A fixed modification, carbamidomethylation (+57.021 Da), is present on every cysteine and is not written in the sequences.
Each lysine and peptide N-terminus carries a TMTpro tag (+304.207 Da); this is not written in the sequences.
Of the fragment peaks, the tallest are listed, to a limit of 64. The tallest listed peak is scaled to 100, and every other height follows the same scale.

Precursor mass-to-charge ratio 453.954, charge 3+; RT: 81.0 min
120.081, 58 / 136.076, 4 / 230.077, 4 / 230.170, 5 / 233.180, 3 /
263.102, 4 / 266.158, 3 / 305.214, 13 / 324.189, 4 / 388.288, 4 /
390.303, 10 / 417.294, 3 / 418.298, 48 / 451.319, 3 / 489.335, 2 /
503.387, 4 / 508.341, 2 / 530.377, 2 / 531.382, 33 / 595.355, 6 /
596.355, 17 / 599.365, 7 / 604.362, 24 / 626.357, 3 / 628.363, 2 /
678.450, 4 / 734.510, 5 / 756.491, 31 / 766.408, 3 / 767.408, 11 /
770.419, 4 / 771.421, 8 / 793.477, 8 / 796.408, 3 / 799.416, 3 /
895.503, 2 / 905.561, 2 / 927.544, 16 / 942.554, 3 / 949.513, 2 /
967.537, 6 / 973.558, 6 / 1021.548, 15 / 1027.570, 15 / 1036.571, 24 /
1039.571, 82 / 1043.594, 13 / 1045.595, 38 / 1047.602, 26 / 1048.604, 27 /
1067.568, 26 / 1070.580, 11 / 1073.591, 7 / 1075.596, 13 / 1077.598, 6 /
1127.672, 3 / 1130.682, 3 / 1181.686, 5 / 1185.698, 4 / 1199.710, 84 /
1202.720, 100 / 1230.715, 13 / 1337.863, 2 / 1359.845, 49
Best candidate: LADLLGK + a sodium ion in place of a proton (+21.982 Da) (site open)
Probability correct: 0.40
Not ruled out: none of these (0.60)
Identified fragments:
120.081, 58 none / 136.076, 4 none / 230.077, 4 none / 230.170, 5 none / 233.180, 3 none /
263.102, 4 none / 266.158, 3 none / 305.214, 13 cleaved tag / 324.189, 4 none / 388.288, 4 none /
390.303, 10 a1 / 417.294, 3 none / 418.298, 48 b1 / 451.319, 3 y1 / 489.335, 2 b2 /
503.387, 4 none / 508.341, 2 y2 / 530.377, 2 none / 531.382, 33 none / 595.355, 6 none /
596.355, 17 none / 599.365, 7 none / 604.362, 24 none / 626.357, 3 none / 628.363, 2 none /
678.450, 4 none / 734.510, 5 y4 / 756.491, 31 none / 766.408, 3 none / 767.408, 11 none /
770.419, 4 none / 771.421, 8 none / 793.477, 8 none / 796.408, 3 none / 799.416, 3 none /
895.503, 2 none / 905.561, 2 none / 927.544, 16 none / 942.554, 3 y6 / 949.513, 2 none /
967.537, 6 none / 973.558, 6 none / 1021.548, 15 none / 1027.570, 15 none / 1036.571, 24 none /
1039.571, 82 none / 1043.594, 13 none / 1045.595, 38 none / 1047.602, 26 none / 1048.604, 27 none /
1067.568, 26 none / 1070.580, 11 none / 1073.591, 7 none / 1075.596, 13 none / 1077.598, 6 none /
1127.672, 3 none / 1130.682, 3 none / 1181.686, 5 none / 1185.698, 4 none / 1199.710, 84 none /
1202.720, 100 none / 1230.715, 13 none / 1337.863, 2 none / 1359.845, 49 parent

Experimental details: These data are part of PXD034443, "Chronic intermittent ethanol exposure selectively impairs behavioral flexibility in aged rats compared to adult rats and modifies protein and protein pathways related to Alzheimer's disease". Source species: Rattus norvegicus. The enzyme used for digestion was trypsin. Instrument used: Q Exactive HF.